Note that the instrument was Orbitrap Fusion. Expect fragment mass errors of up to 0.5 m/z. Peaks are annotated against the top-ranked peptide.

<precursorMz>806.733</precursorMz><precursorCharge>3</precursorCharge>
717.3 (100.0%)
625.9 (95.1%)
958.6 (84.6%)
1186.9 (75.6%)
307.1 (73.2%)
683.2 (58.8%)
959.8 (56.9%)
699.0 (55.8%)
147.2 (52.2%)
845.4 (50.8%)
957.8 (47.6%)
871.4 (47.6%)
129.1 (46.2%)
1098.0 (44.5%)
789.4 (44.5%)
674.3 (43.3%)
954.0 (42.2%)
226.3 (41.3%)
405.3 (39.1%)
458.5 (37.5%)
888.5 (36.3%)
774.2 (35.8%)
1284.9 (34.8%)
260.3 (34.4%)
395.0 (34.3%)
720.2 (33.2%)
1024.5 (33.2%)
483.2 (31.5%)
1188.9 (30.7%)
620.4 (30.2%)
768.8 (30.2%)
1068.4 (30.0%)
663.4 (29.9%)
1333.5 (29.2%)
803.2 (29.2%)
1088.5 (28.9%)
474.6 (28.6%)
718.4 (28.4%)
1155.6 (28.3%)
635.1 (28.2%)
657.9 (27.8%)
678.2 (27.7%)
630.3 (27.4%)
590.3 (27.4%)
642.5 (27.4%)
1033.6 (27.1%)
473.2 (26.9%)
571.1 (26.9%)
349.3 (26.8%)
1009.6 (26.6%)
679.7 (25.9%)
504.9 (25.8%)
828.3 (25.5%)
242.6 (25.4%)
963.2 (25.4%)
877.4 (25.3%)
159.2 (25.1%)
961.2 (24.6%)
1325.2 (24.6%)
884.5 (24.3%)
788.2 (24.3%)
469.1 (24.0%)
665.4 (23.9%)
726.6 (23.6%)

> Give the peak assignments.
147.2 y_1 +K; 260.3 y_2 +L; 474.6 y_4 +TI; 717.3 y_6 +EN; 845.4 y_7 +Q; 958.6 y_8 +L; 1186.9 y_10 +DI; 657.9 y_11^2+ +Q; 226.3 b_2 +KP; 405.3 b_7^2+; 674.3 b_11^2+; 129.1 y_1-18; 663.4 b_6-18; 665.4 b_11-18^2+; 774.2 p-98^3+; 718.4 y_6 13C; 959.8 y_8 13C

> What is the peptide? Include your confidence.
KPFGHNQS[Phospho]QQDILQENTILK
Conf.: almost certain, 99%

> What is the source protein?
Serine/threonine-protein kinase tousled-like 1 (TLK1, Q9UKI8), residues 672 to 691; number of other genes with the same peptide: 1.

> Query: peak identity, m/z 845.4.
The ion y_7 gives the peak at m/z 845.4; it corresponds to the last 7 residues (QENTILK), charge 1+.

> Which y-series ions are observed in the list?
y1, y2, y4, y6, y7, y8, y10 and y11.

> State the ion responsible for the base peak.
The identity of the m/z 717.3 peak is y_6: the last 6 residues (ENTILK), charge 1+.